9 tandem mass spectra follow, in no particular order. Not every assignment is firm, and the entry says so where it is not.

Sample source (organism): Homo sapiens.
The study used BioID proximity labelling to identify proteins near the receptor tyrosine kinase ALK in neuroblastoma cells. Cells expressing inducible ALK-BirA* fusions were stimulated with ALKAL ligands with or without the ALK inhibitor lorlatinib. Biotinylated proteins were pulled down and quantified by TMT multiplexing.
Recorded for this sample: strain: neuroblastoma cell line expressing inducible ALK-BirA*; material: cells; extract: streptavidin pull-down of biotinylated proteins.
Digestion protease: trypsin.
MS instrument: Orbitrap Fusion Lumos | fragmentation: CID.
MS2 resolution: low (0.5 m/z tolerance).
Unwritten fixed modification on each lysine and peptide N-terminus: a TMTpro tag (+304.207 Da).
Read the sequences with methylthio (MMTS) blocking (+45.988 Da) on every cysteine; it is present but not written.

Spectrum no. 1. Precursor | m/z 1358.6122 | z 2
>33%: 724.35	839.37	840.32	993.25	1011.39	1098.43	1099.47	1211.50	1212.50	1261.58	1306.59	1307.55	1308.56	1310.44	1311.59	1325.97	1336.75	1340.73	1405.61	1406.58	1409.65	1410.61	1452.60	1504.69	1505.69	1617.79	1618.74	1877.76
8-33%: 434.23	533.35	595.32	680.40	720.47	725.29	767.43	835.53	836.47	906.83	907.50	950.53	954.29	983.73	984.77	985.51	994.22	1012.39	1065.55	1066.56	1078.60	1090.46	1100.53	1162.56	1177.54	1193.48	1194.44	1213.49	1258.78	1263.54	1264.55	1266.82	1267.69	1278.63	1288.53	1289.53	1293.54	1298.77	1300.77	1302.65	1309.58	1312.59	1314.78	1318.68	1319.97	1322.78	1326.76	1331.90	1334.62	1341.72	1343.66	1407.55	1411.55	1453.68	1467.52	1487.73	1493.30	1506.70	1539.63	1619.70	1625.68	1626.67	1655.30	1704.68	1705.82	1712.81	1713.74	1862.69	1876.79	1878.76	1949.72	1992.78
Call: EVFSSCSSEVVLSGDDEEYQR isolated at M+1
Chance of being right: 99%
Chemical formula: C107[13C]7H176N26[15N]2O44S2
Measured neutral mass: 2715.210 Da (M+1 peak)
Stretches of unproven order: S5-C6, E18-R21
Matched peaks:
- b1, 434.23
- b2, 533.35
- y4, 595.32
- b3, 680.40
- y5, 724.35
- y5 M+1, 725.29
- b4, 767.43
- y6, 839.37
- y6 M+1, 840.32
- y7, 954.29
- b6-18, 985.51
- y8, 1011.39
- y8 M+1, 1012.39
- b7, 1090.46
- y9, 1098.43
- y9 M+1, 1099.47
- b8, 1177.54
- y10-18, 1193.48
- y10, 1211.50
- y10 M+1, 1212.50
- a9, 1278.63
- b9-18, 1288.53
- y11-17, 1293.54
- b9, 1306.59
- b9 M+1, 1307.55
- y11, 1310.44
- b10, 1405.61
- y12, 1409.65
- y12 M+1, 1410.61
- b11, 1504.69
- b12, 1617.79
- y14, 1625.68
- y14 M+1, 1626.67
- b13, 1704.68
- y15, 1712.81
- b15, 1876.79

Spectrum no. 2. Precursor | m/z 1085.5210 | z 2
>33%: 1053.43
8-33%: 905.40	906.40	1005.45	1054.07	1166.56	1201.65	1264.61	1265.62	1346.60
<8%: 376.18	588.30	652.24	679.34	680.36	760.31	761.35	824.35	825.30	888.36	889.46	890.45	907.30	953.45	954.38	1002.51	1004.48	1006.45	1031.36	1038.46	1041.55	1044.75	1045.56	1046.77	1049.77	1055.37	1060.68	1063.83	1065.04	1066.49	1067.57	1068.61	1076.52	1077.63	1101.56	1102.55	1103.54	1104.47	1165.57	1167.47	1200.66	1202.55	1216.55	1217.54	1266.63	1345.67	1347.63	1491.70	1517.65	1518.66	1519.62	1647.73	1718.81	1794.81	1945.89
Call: M(ox)AEGDELVVPETSDNSR isolated at M+1
Chance of being right: 98%
Chemical formula: C82[13C]7H146N22[15N]2O36S
Measured neutral mass: 2169.027 Da (M+1 peak)
Stretches of unproven order: M1-D5, P10-E11, T12-D14, N15-R17
Matched peaks:
- y3, 376.18
- y6, 679.34
- y6 M+1, 680.36
- b5, 824.35
- y8, 905.40
- y8 M+1, 906.40
- b6, 953.45
- y9, 1004.48
- b7, 1066.49
- b8, 1165.57
- b9, 1264.61
- y12, 1345.67

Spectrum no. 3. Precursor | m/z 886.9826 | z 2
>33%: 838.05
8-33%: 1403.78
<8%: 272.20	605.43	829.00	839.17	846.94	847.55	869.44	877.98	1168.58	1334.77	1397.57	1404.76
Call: AASAPAKES(ph)PR
Chance of being right: 85%
Chemical formula: C61[13C]14H128N17[15N]4O25P
Mass error: +1.6 ppm
Measured neutral mass: 1771.951 Da
Stretches of unproven order: A1-A4, P5-E8, P10-R11
Matched peaks:
- y2, 272.20
- b4, 605.43
- precursor-98(2+), 838.05
- precursor-18(2+), 877.98
- y7, 1168.58
- b8, 1334.77
- b9-98, 1403.78
- b9-98 M+1, 1404.76

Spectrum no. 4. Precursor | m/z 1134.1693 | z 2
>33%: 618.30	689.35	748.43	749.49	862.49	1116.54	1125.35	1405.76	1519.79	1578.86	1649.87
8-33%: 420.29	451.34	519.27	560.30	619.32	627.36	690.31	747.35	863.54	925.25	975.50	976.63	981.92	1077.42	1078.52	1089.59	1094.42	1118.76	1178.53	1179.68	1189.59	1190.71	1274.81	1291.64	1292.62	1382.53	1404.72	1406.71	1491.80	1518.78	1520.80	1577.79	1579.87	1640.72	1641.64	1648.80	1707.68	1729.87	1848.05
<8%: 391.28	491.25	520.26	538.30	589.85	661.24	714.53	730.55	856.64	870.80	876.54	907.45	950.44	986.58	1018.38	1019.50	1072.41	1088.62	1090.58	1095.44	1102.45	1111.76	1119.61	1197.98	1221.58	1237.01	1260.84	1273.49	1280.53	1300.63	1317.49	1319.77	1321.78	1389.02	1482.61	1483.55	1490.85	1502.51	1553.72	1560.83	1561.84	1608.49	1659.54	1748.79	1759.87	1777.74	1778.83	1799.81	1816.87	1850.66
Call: DVVAPYQTLLN(deam)PLSK
Chance of being right: 80%
Close rivals: DVVAPYQTLLNPLSK isolated at M+1, probability 5%; DVVAPYQ(deam)TLLNPLSK, probability 5%
Measured neutral mass: 2266.324 Da
Matched peaks, assuming the first:
- b1, 420.29
- y1, 451.34
- a2, 491.25
- b2, 519.27
- y2, 538.30
- b3, 618.30
- b3 M+1, 619.32
- b4, 689.35
- b4 M+1, 690.31
- y4, 748.43
- y4 M+1, 749.49
- b7, 1077.42
- y7, 1089.59
- y7 M+1, 1090.58
- precursor-18(2+), 1125.35
- b8, 1178.53
- b8 M+1, 1179.68
- y8, 1190.71
- b9, 1291.64
- y9-18, 1300.63
- b10, 1404.72
- a11, 1491.80
- b11, 1519.79
- b11 M+1, 1520.80
- y11-18, 1560.83
- y11-17, 1561.84
- y11, 1578.86
- y11 M+1, 1579.87
- y12, 1649.87
- b13, 1729.87
- b14, 1816.87
- y14, 1848.05

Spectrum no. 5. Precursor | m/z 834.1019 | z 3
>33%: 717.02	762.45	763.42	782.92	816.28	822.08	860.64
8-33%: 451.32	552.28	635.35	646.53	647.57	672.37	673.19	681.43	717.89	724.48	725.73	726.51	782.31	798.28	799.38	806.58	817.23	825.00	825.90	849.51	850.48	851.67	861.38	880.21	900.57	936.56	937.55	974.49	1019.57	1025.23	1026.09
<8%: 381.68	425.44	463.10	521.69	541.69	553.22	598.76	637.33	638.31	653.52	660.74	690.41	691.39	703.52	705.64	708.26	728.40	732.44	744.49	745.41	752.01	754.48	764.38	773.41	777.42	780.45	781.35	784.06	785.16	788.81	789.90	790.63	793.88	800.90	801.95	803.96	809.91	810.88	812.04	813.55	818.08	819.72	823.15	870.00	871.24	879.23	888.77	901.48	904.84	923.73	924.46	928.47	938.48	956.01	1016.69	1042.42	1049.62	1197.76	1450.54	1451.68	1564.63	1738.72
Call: QQGFNYCTSAISSPLTK isolated at M+1
Chance of being right: 99%
Chemical formula: C97[13C]14H177N23[15N]4O33S2
Measured neutral mass: 2499.284 Da (M+1 peak)
Stretches of unproven order: Q1-Y6, C7-S9, P14-L15
Matched peaks:
- y1, 451.32
- y2, 552.28
- y2 M+1, 553.22
- b9-18(2+), 681.43
- b9(2+), 690.41
- b10-18(2+), 717.02
- b10(2+), 725.73
- y4-18, 744.49
- y4, 762.45
- y4 M+1, 763.42
- b11(2+), 782.31
- y5, 849.51
- y5 M+1, 850.48
- b13-18(2+), 860.64
- b5-18, 861.38
- y6, 936.56
- y6 M+1, 937.55
- b15(2+), 974.49
- b16(2+) or y16-18(2+), 1025.23
- b6, 1042.42
- y7, 1049.62
- b10, 1450.54
- b10 M+1, 1451.68

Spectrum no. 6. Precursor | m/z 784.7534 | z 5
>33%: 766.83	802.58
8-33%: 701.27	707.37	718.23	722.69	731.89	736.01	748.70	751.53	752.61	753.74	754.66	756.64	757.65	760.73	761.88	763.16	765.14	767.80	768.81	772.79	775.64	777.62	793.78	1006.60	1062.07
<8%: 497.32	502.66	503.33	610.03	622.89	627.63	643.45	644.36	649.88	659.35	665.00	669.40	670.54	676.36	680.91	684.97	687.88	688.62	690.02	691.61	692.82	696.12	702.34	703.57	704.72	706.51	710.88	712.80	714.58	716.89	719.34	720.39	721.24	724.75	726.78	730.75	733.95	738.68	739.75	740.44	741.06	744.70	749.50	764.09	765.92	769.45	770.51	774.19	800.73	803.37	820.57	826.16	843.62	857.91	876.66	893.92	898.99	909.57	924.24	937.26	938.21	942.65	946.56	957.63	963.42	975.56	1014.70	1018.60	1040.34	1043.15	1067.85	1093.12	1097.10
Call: SSQSNYGQHGSGSSQSSGYGQHGSSSGQTTGFGQHR isolated at M+1
Chance of being right: 75%
Measured neutral mass: 3918.731 Da (M+1 peak)
Matched peaks:
- y4, 497.32
- y5, 644.36
- y6, 701.27
- y6 M+1, 702.34
- y15(2+), 772.79
- y7, 802.58
- y21(2+), 1062.07

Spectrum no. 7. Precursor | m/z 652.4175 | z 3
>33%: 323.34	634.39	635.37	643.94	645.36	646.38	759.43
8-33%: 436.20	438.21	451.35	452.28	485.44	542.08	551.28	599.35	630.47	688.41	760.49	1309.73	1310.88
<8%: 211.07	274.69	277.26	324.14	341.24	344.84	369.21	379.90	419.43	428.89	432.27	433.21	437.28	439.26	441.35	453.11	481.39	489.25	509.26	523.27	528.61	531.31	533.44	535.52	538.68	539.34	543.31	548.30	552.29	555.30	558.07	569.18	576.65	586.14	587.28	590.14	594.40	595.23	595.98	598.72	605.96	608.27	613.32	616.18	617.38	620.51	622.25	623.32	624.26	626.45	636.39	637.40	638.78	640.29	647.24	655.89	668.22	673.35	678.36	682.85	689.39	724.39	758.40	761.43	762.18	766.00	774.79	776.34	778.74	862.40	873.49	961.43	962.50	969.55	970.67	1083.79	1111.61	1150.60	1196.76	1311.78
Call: QALAAPLLN(deam)LPPK
Chance of being right: 85%
Close rivals: QALAAPLLNLPPK isolated at M+1, probability 5%
Chemical formula: C79[13C]14H157N17[15N]4O23
Mass error: +9.9 ppm
Measured neutral mass: 1954.231 Da
Stretches of unproven order: A2-L3, P6-L7
Matched peaks, assuming the first:
- y3(2+), 323.34
- b1, 433.21
- y1, 451.35
- b7(2+), 485.44
- y2-17, 531.31
- b8(2+), 542.08
- y2, 548.30
- b3, 617.38
- y9(2+), 634.39
- y3, 645.36
- y3 M+1, 646.38
- b4, 688.41
- b4 M+1, 689.39
- y4, 758.40
- b5, 759.43
- b5 M+1, 760.49
- y5, 873.49
- b7, 969.55
- b7 M+1, 970.67
- y8, 1196.76
- b10, 1310.88
- b10 M+1, 1311.78

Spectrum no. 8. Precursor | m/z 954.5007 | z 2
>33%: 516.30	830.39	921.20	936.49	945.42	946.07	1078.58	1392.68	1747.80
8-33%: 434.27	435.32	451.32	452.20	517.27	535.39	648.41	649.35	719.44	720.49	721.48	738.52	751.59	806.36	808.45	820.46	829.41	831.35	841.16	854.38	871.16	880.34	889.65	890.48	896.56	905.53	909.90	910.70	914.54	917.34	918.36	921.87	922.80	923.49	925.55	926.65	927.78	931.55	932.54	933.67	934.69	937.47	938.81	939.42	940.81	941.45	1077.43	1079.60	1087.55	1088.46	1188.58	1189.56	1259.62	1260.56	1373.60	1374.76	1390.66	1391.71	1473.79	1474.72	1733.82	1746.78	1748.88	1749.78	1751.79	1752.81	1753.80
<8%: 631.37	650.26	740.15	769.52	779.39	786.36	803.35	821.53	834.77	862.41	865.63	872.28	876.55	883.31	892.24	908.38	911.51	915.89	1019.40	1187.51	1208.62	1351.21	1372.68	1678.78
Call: ETLATQ(deam)EPTDNQVR isolated at M+1
Chance of being right: 85%
Chemical formula: C73[13C]7H132N20[15N]2O31
Measured neutral mass: 1906.987 Da (M+1 peak)
Stretches of unproven order: Q6-E7, P8-T9, N11-R14
Matched peaks:
- b1, 434.27
- y4, 516.30
- b2, 535.39
- y5, 631.37
- b3, 648.41
- b4, 719.44
- b4 M+1, 720.49
- b5, 820.46
- b5 M+1, 821.53
- y7, 829.41
- b6-18, 931.55
- b6-17, 932.54
- b6-17 M+1, 933.67
- y8-17, 941.45
- precursor-18(2+), 945.42
- b7, 1078.58
- b7 M+1, 1079.60
- y9, 1087.55
- y10, 1188.58
- y11, 1259.62
- y12, 1372.68
- b10-18, 1373.60
- b10-18 M+1, 1374.76
- b10, 1391.71
- y13, 1473.79

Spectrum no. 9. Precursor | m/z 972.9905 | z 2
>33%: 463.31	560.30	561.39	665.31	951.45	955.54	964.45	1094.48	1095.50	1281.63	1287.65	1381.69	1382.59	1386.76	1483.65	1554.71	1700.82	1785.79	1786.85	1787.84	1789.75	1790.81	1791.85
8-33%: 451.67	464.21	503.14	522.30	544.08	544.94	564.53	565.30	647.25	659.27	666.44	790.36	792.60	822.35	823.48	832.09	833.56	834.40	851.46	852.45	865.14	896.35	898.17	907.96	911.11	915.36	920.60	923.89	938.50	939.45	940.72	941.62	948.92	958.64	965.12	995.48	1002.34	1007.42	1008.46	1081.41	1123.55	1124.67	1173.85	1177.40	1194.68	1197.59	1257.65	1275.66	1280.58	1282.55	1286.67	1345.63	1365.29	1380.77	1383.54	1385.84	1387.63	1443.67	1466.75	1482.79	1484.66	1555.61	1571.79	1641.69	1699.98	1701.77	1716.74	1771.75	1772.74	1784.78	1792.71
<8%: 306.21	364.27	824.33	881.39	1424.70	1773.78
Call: SATTWSGQYVGGAEAR
Chance of being right: 99%
Chemical formula: C78[13C]7H130N22[15N]2O28
Mass error: +0.1 ppm
Measured neutral mass: 1943.966 Da
Termini: one end was not made by the enzyme
Stretches of unproven order: S1-A2, G12-E14, A15-R16
Matched peaks:
- a1, 364.27
- b2, 463.31
- b2 M+1, 464.21
- y5, 503.14
- y6, 560.30
- y7, 659.27
- b4, 665.31
- b4 M+1, 666.44
- y8, 822.35
- b5-18, 833.56
- b5, 851.46
- b6, 938.50
- b6 M+1, 939.45
- b7, 995.48
- y10, 1007.42
- y11, 1094.48
- b8, 1123.55
- y12, 1280.58
- b9, 1286.67
- y13, 1381.69
- b10, 1385.84
- b11-18, 1424.70
- y14 or b12-17, 1482.79
- b14, 1699.98